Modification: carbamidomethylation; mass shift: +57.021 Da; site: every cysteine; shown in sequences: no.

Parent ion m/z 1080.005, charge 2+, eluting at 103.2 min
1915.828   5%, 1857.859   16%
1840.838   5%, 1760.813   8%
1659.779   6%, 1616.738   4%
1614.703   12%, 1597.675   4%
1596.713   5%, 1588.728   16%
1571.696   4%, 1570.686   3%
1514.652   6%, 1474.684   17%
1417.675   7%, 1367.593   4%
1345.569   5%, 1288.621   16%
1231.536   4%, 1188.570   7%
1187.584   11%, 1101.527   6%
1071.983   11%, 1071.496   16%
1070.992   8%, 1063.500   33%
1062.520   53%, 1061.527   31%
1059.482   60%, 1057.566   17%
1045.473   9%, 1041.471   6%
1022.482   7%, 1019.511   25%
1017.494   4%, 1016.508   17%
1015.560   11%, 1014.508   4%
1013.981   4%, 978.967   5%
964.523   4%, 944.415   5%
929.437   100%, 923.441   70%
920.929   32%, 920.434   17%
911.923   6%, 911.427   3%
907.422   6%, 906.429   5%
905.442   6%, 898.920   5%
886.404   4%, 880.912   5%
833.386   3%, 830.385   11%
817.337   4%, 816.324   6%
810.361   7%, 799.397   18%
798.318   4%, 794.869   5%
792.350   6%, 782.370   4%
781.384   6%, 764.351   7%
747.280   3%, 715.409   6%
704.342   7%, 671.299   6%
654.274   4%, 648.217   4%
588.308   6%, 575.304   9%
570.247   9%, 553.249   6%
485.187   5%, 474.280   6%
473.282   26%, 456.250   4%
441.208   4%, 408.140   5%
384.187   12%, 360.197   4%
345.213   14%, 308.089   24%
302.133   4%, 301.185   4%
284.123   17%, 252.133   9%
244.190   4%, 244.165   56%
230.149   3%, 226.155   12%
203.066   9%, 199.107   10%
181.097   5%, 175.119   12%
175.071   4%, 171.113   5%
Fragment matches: 244.165 = y2, 345.213 = y3, 575.304 = y5, 704.342 = y6, 833.386 = y7, 1059.482 = y9, 1187.584 = y10, 1288.621 = y11, 1417.675 = y12, 1474.684 = y13, 1588.728 = y14, 794.869 = y14 2+, 1659.779 = y15, 830.385 = y15 2+, 1760.813 = y16, 880.912 = y16 2+, 1857.859 = y17, 929.437 = y17 2+, 978.967 = y18 2+, 1022.482 = y19 2+, 203.066 = b2, 302.133 = b3, 1915.828 = b18, 226.155 = y2-H2O, 456.250 = y4-H2O, 944.415 = y8-H2O, 1041.471 = y9-H2O, 1571.696 = y14-NH3, 1840.838 = y17-NH3, 920.434 = y17-H2O 2+, 920.929 = y17-NH3 2+, 1013.981 = y19-NH3 2+, 284.123 = b3-H2O, 175.071 = a2, 1070.992 = precursor-H2O 2+, 1071.496 = precursor-NH3 2+, 171.113 = PT-CO internal, 181.097 = PT-H2O internal, 199.107 = PT internal, 230.149 = TK internal, 384.187 = PTAN internal, 441.208 = PTANG internal, 485.187 = PEEE internal, 570.247 = PTANGE internal
Top hit: DSVPTANGETKPEEETETPK, 99%
Modified residues: none | Intensity explained: 50% | Protein: High mobility group nucleosome-binding domain-containing protein 3 (hmgn3, Q5U381) | Location: 72-91 | Species: Danio rerio | Observed mass: 2157.995 Da

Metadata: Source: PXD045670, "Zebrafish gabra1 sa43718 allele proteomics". This sample is of Danio rerio origin. The sample: material: whole brain homogenate. Peptides were produced with trypsin as the protease. Which instrument? Q Exactive.